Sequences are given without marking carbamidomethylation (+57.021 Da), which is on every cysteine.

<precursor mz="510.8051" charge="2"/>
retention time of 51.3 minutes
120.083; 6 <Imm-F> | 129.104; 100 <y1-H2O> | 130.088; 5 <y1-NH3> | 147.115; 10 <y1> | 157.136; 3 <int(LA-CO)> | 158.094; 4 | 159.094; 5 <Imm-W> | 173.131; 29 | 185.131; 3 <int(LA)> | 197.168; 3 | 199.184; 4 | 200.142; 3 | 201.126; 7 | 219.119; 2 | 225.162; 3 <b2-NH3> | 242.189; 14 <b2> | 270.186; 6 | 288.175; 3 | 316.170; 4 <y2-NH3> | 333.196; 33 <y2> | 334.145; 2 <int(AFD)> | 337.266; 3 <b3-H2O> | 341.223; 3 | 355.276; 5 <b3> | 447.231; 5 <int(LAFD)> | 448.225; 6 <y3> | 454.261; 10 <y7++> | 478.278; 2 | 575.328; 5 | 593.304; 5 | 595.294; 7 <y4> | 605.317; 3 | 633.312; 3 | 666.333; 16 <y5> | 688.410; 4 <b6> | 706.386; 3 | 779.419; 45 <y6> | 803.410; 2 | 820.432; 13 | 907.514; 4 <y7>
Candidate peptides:
1) LKLAFDWK (near certain)
Mods: none
Molecular formula: C51H77N11O11
Precursor error: +14.9 ppm
Share of listed intensity explained: 75%
Backbone bonds with an ion: 7 of 7
Measured neutral mass: 1019.596 Da

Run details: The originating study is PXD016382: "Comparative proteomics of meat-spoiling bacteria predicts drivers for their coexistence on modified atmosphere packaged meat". Conditions of this sample: material: bacterial cells; medium: meat simulation medium; time: exponential growth phase. Proteins were proteolysed with trypsin. These are HCD spectra acquired on Q Exactive HF-X.